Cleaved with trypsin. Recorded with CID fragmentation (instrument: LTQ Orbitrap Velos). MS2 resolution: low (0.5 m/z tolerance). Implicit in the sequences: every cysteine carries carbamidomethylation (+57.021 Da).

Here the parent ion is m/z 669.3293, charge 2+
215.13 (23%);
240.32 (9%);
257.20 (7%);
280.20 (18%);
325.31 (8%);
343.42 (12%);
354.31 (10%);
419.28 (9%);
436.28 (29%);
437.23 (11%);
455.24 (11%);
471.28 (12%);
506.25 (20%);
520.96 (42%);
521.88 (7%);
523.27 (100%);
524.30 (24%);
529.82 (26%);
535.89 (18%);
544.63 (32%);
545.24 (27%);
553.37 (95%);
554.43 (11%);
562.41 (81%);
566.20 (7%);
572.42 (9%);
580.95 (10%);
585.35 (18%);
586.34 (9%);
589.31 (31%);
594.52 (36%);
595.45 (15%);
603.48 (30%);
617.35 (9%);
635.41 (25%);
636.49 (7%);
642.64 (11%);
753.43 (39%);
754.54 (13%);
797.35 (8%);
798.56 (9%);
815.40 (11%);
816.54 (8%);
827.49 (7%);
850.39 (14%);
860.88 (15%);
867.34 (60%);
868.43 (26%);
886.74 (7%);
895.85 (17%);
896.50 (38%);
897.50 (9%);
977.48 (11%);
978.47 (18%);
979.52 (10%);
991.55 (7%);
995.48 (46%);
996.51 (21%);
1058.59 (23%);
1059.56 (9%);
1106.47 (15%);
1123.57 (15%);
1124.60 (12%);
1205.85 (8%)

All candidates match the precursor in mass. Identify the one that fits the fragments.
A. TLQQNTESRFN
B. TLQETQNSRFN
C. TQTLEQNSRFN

A, which is TLQQNTESRFN. Matches (b and y ions) = 17 for A, 13 for B and 9 for C.

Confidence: highly likely, 90%
Peak annotations: 280.20 = y2+; 436.28 = y3+; 523.27 = y4+; 753.43 = y6+; 867.34 = y7+; 995.48 = y8+; 1123.57 = y9+; 562.41 = y9++; 215.13 = b2+; 471.28 = b4+; 585.35 = b5+; 815.40 = b7+; 1058.59 = b9+; 529.82 = b9++; 603.48 = b10++; 419.28 = y3-NH3+; 506.25 = y4-NH3+; 850.39 = y7-NH3+; 977.48 = y8-H2O+; 978.47 = y8-NH3+; 1106.47 = y9-NH3+; 325.31 = b3-H2O+; 797.35 = b7-H2O+; 437.23 = y3+ 13C; 524.30 = y4+ 13C; 586.34 = b5+ 13C; 754.54 = y6+ 13C; 868.43 = y7+ 13C; 979.52 = y8-NH3+ 13C; 996.51 = y8+ 13C; 1059.56 = b9+ 13C; 1124.60 = y9+ 13C